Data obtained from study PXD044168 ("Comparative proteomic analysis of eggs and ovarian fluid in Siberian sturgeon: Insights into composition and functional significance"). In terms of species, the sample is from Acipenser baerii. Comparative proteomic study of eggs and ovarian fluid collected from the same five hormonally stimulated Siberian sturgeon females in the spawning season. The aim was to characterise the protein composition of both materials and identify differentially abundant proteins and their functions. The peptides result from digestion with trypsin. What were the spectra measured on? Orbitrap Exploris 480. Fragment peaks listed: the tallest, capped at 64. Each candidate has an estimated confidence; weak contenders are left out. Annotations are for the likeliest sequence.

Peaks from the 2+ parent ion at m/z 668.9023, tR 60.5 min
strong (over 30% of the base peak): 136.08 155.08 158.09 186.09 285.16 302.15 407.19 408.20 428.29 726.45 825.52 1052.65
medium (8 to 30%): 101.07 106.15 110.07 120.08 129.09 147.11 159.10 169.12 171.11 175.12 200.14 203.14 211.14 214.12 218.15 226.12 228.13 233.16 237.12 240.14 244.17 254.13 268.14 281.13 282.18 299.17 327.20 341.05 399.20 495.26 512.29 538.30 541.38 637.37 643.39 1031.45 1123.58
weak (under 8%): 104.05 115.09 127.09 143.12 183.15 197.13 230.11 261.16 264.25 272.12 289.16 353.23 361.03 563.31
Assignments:
m/z 147.11: y1 +K
m/z 218.15: y2 +A
m/z 428.29: y4 +PL
m/z 541.38: y5 +L
m/z 726.45: y7 +NA
m/z 825.52: y8 +V
m/z 1052.65: y10 +NL
m/z 186.09: b2 +NA
m/z 285.16: b3 +V
m/z 399.20: b4 +N
m/z 512.29: b5 +L
m/z 200.14: y2-H2O
m/z 495.26: b5-NH3
m/z 158.09: a2
m/z 282.18: internal ALP
m/z 299.17: internal NAL
m/z 327.20: internal VNL
Putative peptide: NAVNLVNALPLAK - 99%
PTMs: none; Elemental formula: C60H105N17O17; Calculated mass: 1335.7874 Da; Precursor mass error: +2.0 ppm; Matched intensity: 39%; Cleavages seen: 9 of 12; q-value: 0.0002; Observed mass: 1335.790 Da